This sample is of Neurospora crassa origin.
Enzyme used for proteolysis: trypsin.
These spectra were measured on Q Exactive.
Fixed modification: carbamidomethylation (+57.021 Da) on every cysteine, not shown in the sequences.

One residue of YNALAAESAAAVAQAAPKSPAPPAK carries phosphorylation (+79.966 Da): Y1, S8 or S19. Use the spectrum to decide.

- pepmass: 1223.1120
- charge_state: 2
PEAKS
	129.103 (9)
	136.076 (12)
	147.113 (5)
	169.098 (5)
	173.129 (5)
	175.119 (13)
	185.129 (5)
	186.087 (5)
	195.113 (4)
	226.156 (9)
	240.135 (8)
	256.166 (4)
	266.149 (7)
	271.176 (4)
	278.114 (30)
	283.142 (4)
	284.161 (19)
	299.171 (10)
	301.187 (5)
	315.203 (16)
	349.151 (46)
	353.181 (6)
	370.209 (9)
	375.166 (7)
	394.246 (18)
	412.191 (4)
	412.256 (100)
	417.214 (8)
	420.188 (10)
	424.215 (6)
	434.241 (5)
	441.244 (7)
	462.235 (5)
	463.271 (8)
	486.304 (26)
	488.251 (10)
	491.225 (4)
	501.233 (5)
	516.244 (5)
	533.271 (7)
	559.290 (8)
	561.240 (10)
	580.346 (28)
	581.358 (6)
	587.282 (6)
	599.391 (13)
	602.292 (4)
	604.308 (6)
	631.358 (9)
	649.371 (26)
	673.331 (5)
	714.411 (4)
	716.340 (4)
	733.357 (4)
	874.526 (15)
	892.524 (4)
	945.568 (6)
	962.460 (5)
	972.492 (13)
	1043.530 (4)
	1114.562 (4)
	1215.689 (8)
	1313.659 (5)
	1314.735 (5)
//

b10+ at 962.460, y9+ at 972.492 and y10+ at 1043.530 can be matched with the modification on S19, but not with it on S8. b2+ at 278.114, b3+ at 349.151 and y9+ at 972.492 will fit S19 but will not fit Y1. The site is S19, that is, YNALAAESAAAVAQAAPKS[Phospho]PAPPAK.

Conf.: confident, 99%
Peak labels: 129.103 (y1-H2O+); 136.076 (immonium Y); 147.113 (y1+); 169.098 (internal AP); 185.129 (internal AL); 186.087 (internal NA); 195.113 (internal PP); 226.156 (internal PK); 240.135 (internal AAP); 256.166 (internal ALA); 266.149 (internal PAP); 278.114 (b2+); 299.171 (internal NAL); 315.203 (y3+); 349.151 (b3+); 370.209 (internal NALA); 394.246 (y4-H2O+); 412.256 (y4+); 434.241 (a4+); 462.235 (b4+); 516.244 (b5-NH3+); 533.271 (b5+); 561.240 (internal PKS[Phospho]PA); 580.346 (y6+); 587.282 (b6-NH3+); 604.308 (b6+); 649.371 (y7-H3PO4+); 733.357 (b7+); 962.460 (b10+); 972.492 (y9+); 1043.530 (y10+); 1114.562 (y11+); 1215.689 (y13-H3PO4+); 1313.659 (y13+)